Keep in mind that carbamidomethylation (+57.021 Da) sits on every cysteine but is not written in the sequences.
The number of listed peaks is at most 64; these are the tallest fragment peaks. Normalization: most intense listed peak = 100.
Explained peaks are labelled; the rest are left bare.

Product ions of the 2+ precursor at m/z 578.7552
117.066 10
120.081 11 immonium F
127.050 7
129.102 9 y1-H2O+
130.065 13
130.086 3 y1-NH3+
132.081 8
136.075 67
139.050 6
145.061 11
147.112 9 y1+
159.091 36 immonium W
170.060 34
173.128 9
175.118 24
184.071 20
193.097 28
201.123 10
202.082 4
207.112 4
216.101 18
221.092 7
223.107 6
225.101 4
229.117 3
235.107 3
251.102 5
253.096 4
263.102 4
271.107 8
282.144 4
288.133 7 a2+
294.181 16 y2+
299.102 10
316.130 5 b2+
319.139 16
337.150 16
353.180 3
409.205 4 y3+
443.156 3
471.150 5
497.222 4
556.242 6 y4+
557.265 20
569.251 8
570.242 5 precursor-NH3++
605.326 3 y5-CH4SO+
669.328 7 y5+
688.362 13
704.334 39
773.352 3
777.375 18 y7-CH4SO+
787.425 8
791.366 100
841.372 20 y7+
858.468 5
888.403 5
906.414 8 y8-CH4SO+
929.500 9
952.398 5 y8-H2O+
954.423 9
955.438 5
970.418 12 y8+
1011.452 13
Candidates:
1. WEGDIM[+15.9949]DFK: very strong, 99%
PTMs: oxidation on M6
Molecular formula: C52H73N11O17S
Intensity explained: 23%
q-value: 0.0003
Probably co-isolated: EVAAVAEALER (2+), giving y1+ 175.118, b2+ 229.117, y6+ 688.362, y7+ 787.425, y8+ 858.468, y9+ 929.500

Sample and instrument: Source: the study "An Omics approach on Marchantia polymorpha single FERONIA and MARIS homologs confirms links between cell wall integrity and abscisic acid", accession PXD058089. Organism(s): Marchantia polymorpha. Experimental condition: run type: fraction series; material: thallus with rhizoids; pooled conditions: Tak-1, Tak-2, Mpfer-1, Mpmri-1; extract: strong cation exchange fractionation; fraction: SCX fraction 6. Proteins were cut into peptides with trypsin. Fragmentation was carried out by HCD, with Q Exactive Plus as the instrument.